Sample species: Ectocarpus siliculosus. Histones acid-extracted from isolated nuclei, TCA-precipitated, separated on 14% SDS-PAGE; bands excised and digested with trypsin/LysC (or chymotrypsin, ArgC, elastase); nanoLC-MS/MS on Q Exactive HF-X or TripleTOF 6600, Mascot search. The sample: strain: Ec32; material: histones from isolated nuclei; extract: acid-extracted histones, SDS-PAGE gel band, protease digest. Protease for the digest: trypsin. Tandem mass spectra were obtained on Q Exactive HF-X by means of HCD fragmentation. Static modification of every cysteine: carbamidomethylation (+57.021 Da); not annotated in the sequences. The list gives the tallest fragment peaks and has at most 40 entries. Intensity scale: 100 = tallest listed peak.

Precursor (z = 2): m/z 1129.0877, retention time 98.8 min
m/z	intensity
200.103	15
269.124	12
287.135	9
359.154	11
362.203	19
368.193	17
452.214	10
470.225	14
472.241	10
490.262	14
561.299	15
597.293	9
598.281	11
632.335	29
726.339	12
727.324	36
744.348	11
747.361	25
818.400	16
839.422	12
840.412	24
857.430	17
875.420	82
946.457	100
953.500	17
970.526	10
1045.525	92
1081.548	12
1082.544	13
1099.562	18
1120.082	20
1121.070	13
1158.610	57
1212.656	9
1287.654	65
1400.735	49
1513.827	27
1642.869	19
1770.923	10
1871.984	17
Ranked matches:
  QASVTQELLEIVAGADAAQSGAK | confident, 99%
Modifications: none
Formula: C95H161N27O36
Mass error: +0.5 ppm
Cleavages seen: 18 of 22
Measured neutral mass: 2256.161 Da
Order not fixed by the main ion series: Q1-A2, S20-K23
Labelled peaks:
200.103	15	b2
269.124	12	b3-H2O
287.135	9	b3
359.154	11	int(TQE)
362.203	19	y4
368.193	17	b4-H2O
452.214	10	n/a
470.225	14	b5-NH3
472.241	10	int(TQEL)
490.262	14	y5
561.299	15	y6
597.293	9	b6-H2O
598.281	11	b6-NH3
632.335	29	y7
726.339	12	b7-H2O
727.324	36	b7-NH3
744.348	11	b7
747.361	25	y8
818.400	16	y9
839.422	12	b8-H2O
840.412	24	b8-NH3
857.430	17	b8
875.420	82	y10
946.457	100	y11
953.500	17	b9-NH3
970.526	10	b9
1045.525	92	y12
1081.548	12	b10-H2O
1082.544	13	b10-NH3
1099.562	18	b10
1120.082	20	precursor-H2O²⁺
1121.070	13	n/a
1158.610	57	y13
1212.656	9	b11
1287.654	65	y14
1400.735	49	y15
1513.827	27	y16
1642.869	19	y17
1770.923	10	y18
1871.984	17	y19